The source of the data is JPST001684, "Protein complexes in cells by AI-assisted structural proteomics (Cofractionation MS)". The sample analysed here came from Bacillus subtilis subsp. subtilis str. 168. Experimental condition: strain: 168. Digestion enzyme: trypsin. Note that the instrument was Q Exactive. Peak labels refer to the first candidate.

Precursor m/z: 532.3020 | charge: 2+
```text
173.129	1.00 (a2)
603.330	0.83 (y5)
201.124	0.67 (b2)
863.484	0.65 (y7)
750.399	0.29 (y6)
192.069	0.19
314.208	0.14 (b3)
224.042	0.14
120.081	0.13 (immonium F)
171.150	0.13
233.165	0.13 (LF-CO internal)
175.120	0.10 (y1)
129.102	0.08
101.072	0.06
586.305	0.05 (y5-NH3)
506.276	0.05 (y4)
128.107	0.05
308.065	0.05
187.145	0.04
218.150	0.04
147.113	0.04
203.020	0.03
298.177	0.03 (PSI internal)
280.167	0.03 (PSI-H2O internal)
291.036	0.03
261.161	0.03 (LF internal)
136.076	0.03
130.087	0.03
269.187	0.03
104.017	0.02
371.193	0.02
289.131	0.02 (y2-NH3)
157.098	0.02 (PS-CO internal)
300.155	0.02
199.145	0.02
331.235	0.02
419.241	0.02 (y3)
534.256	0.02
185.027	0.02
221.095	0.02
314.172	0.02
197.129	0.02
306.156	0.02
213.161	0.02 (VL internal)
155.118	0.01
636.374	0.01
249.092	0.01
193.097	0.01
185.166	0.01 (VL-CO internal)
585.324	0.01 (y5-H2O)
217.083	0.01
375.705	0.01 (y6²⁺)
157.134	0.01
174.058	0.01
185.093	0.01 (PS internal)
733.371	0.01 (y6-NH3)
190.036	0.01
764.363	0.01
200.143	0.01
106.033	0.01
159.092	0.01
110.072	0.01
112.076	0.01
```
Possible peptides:
  TVLFPSIMR	almost certain
Molecular formula: C49H82N12O12S; Theoretical neutral mass: 1062.5896 Da; Intensity explained: 76%; Cleavages seen: 6 of 8; From protein: Putative adenine deaminase YerA (yerA, O34909); Protein positions: 572-580; Taxon: Bacillus subtilis; Residues whose order the peaks leave open: T1-V2, I7-M8